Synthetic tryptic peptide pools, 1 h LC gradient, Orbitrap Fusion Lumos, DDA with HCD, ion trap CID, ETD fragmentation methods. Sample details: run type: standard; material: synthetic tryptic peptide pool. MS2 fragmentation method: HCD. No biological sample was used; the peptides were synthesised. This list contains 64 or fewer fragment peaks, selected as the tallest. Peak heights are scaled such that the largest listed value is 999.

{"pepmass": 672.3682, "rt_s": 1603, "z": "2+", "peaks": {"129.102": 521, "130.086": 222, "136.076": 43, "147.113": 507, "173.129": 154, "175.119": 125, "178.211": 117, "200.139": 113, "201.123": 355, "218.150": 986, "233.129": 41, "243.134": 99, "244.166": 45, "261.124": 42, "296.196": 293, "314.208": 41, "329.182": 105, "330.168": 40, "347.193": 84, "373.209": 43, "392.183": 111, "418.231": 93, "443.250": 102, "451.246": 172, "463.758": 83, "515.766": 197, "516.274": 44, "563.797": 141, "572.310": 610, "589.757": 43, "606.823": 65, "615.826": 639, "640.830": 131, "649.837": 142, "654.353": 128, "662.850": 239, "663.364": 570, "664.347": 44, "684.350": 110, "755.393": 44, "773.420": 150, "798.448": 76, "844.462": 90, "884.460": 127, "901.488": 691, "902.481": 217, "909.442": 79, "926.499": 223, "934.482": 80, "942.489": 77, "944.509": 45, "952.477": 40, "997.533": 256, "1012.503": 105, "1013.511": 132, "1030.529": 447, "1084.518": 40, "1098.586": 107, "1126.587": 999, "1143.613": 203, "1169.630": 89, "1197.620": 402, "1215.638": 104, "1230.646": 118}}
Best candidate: LSLEGAARGAAEAK
Estimated confidence: very high, 99%
Formula: C56H98N18O20 | Matched intensity: 81% | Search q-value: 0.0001 | Stretches of unproven order: A7-R8, G9-A10
Marked peaks:
1126.587: b12
218.150: y2
901.488: y10
615.826: y13²⁺
572.310: y12²⁺
663.364: parent-H2O²⁺
129.102: y1-H2O
147.113: y1
1030.529: y11
1197.620: b13
201.123: b2
296.196: b3-H2O
926.499: b10
130.086: y1-NH3
902.481: y10 iso1
1143.613: y12
515.766: y11²⁺
451.246: y10²⁺
173.129: a2
773.420: y8
563.797: b12²⁺
884.460: y10-NH3
1230.646: y13
200.139: y2-H2O
1098.586: a12
329.182: y3-H2O
443.250: b4
243.134: internal LE
418.231: y4
844.462: y9
1169.630: a13
347.193: y3
463.758: b10²⁺
798.448: b8
606.823: y13-H2O²⁺
516.274: y11²⁺ iso1
314.208: b3
330.168: y3-NH3